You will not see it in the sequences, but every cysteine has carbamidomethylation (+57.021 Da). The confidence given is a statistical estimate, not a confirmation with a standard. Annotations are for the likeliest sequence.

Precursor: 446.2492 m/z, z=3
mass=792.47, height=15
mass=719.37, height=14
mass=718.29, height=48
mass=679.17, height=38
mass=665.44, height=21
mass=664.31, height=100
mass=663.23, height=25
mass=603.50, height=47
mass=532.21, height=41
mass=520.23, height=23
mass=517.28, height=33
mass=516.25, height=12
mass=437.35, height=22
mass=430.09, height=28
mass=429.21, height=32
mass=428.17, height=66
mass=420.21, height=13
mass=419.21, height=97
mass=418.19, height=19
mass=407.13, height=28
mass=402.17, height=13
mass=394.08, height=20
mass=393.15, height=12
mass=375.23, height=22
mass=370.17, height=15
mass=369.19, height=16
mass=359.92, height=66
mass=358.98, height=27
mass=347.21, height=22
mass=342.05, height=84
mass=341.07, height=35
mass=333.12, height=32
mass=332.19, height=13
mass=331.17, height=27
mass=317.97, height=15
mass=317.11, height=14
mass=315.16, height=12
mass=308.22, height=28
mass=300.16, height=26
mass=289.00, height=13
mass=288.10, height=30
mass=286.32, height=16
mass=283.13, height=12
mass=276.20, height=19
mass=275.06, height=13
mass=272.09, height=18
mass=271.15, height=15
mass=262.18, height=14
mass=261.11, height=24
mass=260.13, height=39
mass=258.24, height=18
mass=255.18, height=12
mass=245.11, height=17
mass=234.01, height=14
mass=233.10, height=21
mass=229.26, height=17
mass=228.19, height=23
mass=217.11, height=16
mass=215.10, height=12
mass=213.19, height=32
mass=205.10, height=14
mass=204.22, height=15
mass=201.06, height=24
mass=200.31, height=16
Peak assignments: [(288.10, "y2 +IR"), (419.21, "y3 +M"), (532.21, "y4 +I"), (603.50, "y5 +A"), (718.29, "y6 +D"), (359.92, "y6²⁺"), (213.19, "b2 +VL"), (300.16, "b3 +S"), (520.23, "b5 +GY"), (271.15, "y2-NH3"), (272.09, "a3"), (420.21, "y3 iso1"), (719.37, "y6 iso1")]
Best hit: VLSGYVDAIMIR (high)
Modifications: none | Elemental formula: C60H101N15O17S | Calculated mass: 1335.7221 Da | Backbone bonds with an ion: 8 of 11 | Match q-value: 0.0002 | Source protein: Ornithine carbamoyltransferase (argF, P18186) | Protein positions: 97-108 | Organism: Bacillus subtilis | Measured neutral mass: 1335.726 Da

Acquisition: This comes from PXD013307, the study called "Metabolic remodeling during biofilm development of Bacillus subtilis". Origin (species): Bacillus subtilis subsp. subtilis NCIB 3610 = ATCC 6051 = DSM 10. The digest was prepared with trypsin. The experiment used HCD for fragmentation. Fragment m/z values are accurate only to about 0.5.